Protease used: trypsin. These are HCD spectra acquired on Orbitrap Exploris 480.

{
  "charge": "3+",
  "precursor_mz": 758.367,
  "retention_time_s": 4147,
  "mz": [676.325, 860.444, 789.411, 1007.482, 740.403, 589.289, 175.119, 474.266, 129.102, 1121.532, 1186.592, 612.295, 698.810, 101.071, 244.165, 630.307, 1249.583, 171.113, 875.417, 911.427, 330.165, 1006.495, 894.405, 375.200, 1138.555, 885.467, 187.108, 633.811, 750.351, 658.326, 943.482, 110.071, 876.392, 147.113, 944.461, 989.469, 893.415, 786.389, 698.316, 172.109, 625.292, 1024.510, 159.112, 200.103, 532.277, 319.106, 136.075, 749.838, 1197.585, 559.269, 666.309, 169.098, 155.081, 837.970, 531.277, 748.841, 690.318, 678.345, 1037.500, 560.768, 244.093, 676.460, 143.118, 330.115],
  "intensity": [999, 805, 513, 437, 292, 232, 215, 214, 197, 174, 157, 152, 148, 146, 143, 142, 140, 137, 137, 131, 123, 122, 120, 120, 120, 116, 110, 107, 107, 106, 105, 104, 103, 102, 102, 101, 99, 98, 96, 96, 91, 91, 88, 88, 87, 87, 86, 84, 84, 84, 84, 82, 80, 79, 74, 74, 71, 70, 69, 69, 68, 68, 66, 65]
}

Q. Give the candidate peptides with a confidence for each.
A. QAADLHSSTINQM[Oxidation]AISDVAER
How sure: 99%

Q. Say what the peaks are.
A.
101.071	a_1
110.071	immonium H
143.118	internal VA-CO
171.113	internal VA
172.109	a_2
175.119	y_1
200.103	b_2
375.200	y_3
474.266	y_4
559.269	y_10-H2O++
560.768	b_11-H2O++
589.289	y_5
625.292	y_11++
633.811	b_12++
658.326	y_6-H2O
676.325	y_6
698.316	b_13-H2O++
698.810	b_13-NH3++
789.411	y_7
860.444	y_8
893.415	b_9-H2O
894.405	b_9-NH3
911.427	b_9
943.482	y_9-CH4SO
944.461	y_17++
989.469	y_9-H2O
1006.495	b_10-H2O
1007.482	y_9
1024.510	b_10
1037.500	y_19++
1121.532	b_11-NH3
1138.555	b_11
1249.583	y_11